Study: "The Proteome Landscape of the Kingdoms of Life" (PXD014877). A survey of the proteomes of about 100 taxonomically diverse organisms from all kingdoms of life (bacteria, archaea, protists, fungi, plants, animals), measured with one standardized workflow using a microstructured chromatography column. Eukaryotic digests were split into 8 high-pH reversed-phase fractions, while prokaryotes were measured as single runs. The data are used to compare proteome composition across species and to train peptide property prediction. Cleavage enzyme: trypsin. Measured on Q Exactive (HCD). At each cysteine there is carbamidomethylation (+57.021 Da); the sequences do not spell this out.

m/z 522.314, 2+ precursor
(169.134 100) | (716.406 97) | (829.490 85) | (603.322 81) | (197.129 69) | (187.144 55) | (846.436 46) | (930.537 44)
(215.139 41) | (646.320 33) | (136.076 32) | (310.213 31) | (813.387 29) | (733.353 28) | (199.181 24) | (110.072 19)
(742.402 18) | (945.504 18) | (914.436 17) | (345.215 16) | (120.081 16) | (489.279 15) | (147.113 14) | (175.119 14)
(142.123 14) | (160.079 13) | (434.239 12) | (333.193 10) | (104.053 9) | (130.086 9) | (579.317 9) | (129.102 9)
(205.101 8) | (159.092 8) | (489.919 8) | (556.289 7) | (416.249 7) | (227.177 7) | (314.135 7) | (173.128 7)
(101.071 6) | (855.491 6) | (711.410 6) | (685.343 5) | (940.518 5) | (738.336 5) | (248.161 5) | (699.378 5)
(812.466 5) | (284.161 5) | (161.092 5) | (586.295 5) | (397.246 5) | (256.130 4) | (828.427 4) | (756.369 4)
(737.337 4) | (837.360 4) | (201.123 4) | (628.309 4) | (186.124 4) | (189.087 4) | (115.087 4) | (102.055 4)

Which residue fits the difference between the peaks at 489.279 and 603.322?
They sit 114.043 apart, and that matches asparagine (N) (residue mass 114.043).

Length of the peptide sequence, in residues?
It contains 9 residues.

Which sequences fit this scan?
#1 ITIINSNLR (confident)

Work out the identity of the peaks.
175.119: y1
187.144: a2
197.129: b2-H2O
199.181: int(II-CO)
215.139: b2
227.177: int(II)
310.213: b3-H2O
489.279: y4
586.295: y5-NH3
603.322: y5
699.378: y6-NH3
716.406: y6
812.466: y7-NH3
829.490: y7
930.537: y8
Probably mixed in: MTGAEFFSR/2 at m/z 523.24, with y4 556.289, y6 756.369, y7 813.387, y8 914.436